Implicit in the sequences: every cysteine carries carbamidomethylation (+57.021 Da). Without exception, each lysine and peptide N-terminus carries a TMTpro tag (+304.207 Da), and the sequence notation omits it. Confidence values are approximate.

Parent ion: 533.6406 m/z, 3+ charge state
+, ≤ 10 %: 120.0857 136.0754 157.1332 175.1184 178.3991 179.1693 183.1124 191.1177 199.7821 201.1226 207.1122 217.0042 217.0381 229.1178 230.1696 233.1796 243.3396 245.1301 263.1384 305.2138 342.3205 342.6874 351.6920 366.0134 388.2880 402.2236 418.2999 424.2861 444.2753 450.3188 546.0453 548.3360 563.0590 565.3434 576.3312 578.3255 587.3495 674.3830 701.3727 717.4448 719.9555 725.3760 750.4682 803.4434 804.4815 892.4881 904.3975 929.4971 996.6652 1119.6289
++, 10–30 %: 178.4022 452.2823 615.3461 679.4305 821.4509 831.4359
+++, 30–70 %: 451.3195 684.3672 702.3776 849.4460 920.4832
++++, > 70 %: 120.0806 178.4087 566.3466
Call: FYSFALDK (prob. 99%)
Formula: C65[13C]14H117N11[15N]4O19; Precursor error: -0.1 ppm; Explained intensity: 72%; Bond coverage: 7 of 7; From protein: Msx2-interacting protein (SPEN, Q96T58); Location: 1431-1438; Residues the ladder does not order: none
Assigned peaks: immonium F = 120.0806, y2 = 566.3466, b3 = 702.3776, b3-H2O = 684.3672, y1 = 451.3195, b4 = 849.4460, b5 = 920.4832, y3 = 679.4305, b1 = 452.2823, b2 = 615.3461, a4 = 821.4509, b4-H2O = 831.4359, y4 = 750.4682, a5 = 892.4881, a3 = 674.3830, whole tag = 305.2138, immonium Y = 136.0754, a2 = 587.3495, int LD = 229.1178, y2-H2O = 548.3360, int LD-CO = 201.1226, a1 = 424.2861

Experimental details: The sample analysed here came from Homo sapiens. Digestion protease: trypsin. Fragment spectra were generated by HCD and measured on Orbitrap Fusion Lumos.